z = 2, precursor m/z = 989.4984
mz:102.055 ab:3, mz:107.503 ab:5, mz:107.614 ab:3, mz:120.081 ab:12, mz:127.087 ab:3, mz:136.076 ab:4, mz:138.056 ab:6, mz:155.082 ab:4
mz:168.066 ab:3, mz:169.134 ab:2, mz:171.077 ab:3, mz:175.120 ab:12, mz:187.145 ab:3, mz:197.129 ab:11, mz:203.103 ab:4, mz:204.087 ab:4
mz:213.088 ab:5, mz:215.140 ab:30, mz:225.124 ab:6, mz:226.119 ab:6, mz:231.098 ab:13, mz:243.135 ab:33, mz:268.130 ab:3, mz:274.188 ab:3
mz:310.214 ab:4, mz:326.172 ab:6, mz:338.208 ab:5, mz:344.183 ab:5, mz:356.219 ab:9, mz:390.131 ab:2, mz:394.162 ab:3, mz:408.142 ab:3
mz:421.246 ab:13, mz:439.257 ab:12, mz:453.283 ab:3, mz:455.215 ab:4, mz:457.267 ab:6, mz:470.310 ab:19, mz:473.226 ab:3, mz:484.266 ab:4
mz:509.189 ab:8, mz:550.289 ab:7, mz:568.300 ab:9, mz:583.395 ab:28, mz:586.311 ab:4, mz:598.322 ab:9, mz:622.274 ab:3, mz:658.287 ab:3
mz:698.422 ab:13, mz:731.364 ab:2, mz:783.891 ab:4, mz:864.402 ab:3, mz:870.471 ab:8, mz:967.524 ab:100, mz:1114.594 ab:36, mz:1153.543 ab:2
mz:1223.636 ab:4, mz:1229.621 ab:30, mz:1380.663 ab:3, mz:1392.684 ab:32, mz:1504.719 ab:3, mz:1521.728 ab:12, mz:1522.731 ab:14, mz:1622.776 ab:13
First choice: ELLTEYDFPGDDLPVVR
Certainty: 99%
Matched intensity: 85% | Bond coverage: 13 of 16 | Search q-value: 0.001
Fragment matches: 102.055 is a1; 120.081 is immonium F; 127.087 is internal PG-CO; 136.076 is immonium Y; 155.082 is internal PG; 169.134 is internal PV-CO; 175.120 is y1; 197.129 is internal PV; 203.103 is internal TE-CO; 213.088 is internal TE-H2O; 215.140 is a2; 225.124 is b2-H2O; 231.098 is internal TE; 243.135 is b2; 274.188 is y2; 310.214 is internal LPV; 326.172 is internal DLP; 338.208 is b3-H2O; 344.183 is internal LTE; 356.219 is b3; 390.131 is internal EYD-H2O; 394.162 is internal TEY; 408.142 is internal EYD; 439.257 is b4-H2O; 453.283 is y4-NH3; 457.267 is b4; 470.310 is y4; 484.266 is y9++; 509.189 is internal TEYD; 568.300 is b5-H2O; 583.395 is y5; 586.311 is b5; 698.422 is y6; 731.364 is b6-H2O; 864.402 is b7; 870.471 is y8; 967.524 is y9; 1114.594 is y10; 1229.621 is y11; 1392.684 is y12; 1521.728 is y13; 1522.731 is y13 13C; 1622.776 is y14

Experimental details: The proteins had been digested by trypsin. These are HCD spectra acquired on Orbitrap Exploris 480.